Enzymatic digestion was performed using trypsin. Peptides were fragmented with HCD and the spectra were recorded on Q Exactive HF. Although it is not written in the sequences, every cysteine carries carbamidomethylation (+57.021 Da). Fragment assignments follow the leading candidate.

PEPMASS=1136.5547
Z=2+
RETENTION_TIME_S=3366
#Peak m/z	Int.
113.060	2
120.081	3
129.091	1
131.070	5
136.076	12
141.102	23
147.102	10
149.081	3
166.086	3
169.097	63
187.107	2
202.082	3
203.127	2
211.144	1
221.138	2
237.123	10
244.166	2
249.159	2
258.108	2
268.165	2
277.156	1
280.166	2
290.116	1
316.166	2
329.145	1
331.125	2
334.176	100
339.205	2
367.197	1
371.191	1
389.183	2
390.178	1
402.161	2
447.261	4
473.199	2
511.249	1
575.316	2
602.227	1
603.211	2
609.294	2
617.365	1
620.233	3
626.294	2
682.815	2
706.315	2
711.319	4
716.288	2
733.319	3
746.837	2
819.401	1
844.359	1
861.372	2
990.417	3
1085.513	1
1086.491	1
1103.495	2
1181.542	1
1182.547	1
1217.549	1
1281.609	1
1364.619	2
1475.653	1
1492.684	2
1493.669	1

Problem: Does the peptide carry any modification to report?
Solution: Yes, it carries oxidation on M6.

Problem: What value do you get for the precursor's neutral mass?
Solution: The neutral mass is 2271.095 Da, from (m/z − 1.00728) × 2.

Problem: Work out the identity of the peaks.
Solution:
120.081 immonium F
136.076 immonium Y
141.102 internal PA-CO
166.086 y1
169.097 internal PA
202.082 b2
211.144 internal LP
237.123 y2
249.159 internal YL-CO
258.108 internal QE
268.165 internal GLP
277.156 internal YL
290.116 internal AAM(ox)
316.166 y3-H2O
331.125 b3
334.176 y3
339.205 internal GLPA
371.191 internal LQE
389.183 internal M(ox)LQ
390.178 internal NFGA
402.161 b4
447.261 y4
473.199 b5
602.227 b6-H2O
603.211 b6-NH3
617.365 y6
620.233 b6
716.288 b7-NH3
733.319 b7
844.359 b8-NH3
861.372 b8
990.417 b9
1103.495 b10
1217.549 b11
1364.619 b12
1475.653 b14-NH3
1492.684 b14

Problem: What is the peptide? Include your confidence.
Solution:
  NSEAAM(ox)LQELNFGAYLGLPAF, secure, 99%